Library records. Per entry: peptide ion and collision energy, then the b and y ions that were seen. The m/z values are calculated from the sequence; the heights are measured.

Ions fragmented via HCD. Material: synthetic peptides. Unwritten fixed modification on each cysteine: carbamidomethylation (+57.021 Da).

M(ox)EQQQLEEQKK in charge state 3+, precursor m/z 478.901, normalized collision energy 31
147.113 24 y1
266.658 3 y4++
275.208 24 y2
277.085 13 b2
331.179 8 y5++
387.721 18 y6++
403.266 17 y3
405.144 26 b3
515.780 8 y8++
532.309 51 y4
533.202 26 b4
579.809 2 y9++
661.261 11 b5
661.352 100 y5
774.436 52 y6
902.494 10 y7
1030.553 3 y8

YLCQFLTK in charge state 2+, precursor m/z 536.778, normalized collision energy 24
147.113 4 y1
248.160 9 y2
277.155 28 b2
361.245 3 y3
398.705 11 y6++
437.185 6 b3
455.247 8 y7++
508.313 5 y4
636.372 11 y5
712.312 2 b5
796.402 100 y6
825.396 2 b6
909.486 14 y7
926.444 1 b7

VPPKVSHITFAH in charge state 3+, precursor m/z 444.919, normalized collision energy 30
156.077 62 y1
197.128 19 b2
227.114 15 y2
294.661 2 y5++
363.190 6 y6++
373.221 2 b7++
374.182 7 y3
456.240 9 y8++
475.230 27 y4
520.288 17 y9++
568.814 100 y10++
588.314 13 y5
617.341 29 y11++
725.373 7 y6
745.436 6 b7
812.405 12 y7
911.473 17 y8
1039.568 3 y9

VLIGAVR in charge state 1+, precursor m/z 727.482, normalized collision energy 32
175.119 100 y1
213.160 27 b2
274.187 15 y2
454.302 25 b5
553.371 19 b6

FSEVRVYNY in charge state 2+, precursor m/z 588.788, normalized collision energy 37
182.081 32 y1
235.108 20 b2
296.124 10 y2
310.164 2 b5++
364.150 9 b3
459.187 2 y3
463.219 3 b4
619.320 45 b5
714.357 21 y5
718.388 15 b6
813.425 58 y6
881.452 19 b7
942.468 67 y7
995.495 26 b8
1029.500 100 y8

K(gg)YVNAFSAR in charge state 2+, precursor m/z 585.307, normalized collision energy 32
175.119 7 y1
246.156 3 y2
333.188 9 y3
406.208 7 b2
480.257 16 y4
505.277 16 b3
551.294 19 y5
619.320 1 b4
665.337 58 y6
690.357 2 b5
764.405 100 y7
837.425 1 b6
927.468 45 y8

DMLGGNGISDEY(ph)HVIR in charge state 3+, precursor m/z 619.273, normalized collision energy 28
175.119 9 y1
247.075 61 b2
288.203 7 y2
360.159 3 b3
384.184 2 y5++
387.271 4 y3
417.180 5 b4
524.330 5 y4
549.734 20 y8++
606.276 10 y9++
634.787 20 y10++
691.809 11 y11++
720.319 19 y12++
748.830 100 y13++
767.360 6 y5
805.372 47 y14++
896.403 7 y6
1011.430 17 y7
1098.462 58 y8
1211.546 2 y9
1268.567 2 y10

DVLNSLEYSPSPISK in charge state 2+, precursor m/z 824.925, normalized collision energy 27
147.113 5 y1
215.103 67 b2
234.145 23 y2
328.187 23 b3
442.230 12 b4
444.282 41 y4
529.262 24 b5
531.314 6 y5
628.366 75 y6
642.346 9 b6
661.335 2 y12++
715.398 77 y7
717.877 9 y13++
771.388 10 b7
878.462 87 y8
934.452 5 b8
1007.504 100 y9
1021.484 6 b9
1120.589 52 y10
1207.620 54 y11
1321.663 50 y12
1434.747 9 y13

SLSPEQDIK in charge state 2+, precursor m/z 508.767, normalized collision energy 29
147.113 8 y1
201.123 70 b2
260.197 28 y2
288.155 21 b3
365.193 43 y6++
375.224 4 y3
408.709 34 y7++
503.282 9 y4
632.325 12 y5
642.309 3 b6
729.378 79 y6
816.410 100 y7

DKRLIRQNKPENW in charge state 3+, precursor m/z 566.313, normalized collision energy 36
205.097 30 y1
244.129 4 b2
319.140 12 y2
391.753 5 b6++
400.230 4 b3
455.783 4 b7++
512.804 23 b8++
545.235 3 y4
576.852 43 b9++
649.354 1 y10++
689.899 100 b11++
727.405 1 y11++
746.921 59 b12++
782.500 2 b6
1024.601 3 b8

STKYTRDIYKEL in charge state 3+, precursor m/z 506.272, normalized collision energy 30
132.102 43 y1
189.087 44 b2
261.145 9 y2
389.239 15 y3
426.714 12 b7++
483.256 8 b8++
552.303 8 y4
564.788 14 b9++
581.293 4 b5
628.835 46 b10++
664.864 100 y10++
693.357 44 b11++
852.421 4 b7
1128.568 11 b9

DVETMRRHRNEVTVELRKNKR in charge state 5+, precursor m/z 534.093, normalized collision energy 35
175.119 52 y1
215.103 9 b2
407.772 100 y6++
472.293 9 y7++
475.565 13 b11+++
521.828 4 y8++
542.271 4 b13+++
545.352 4 y4
572.352 17 y9++
593.675 9 y14+++
618.308 30 b15+++
621.886 9 y10++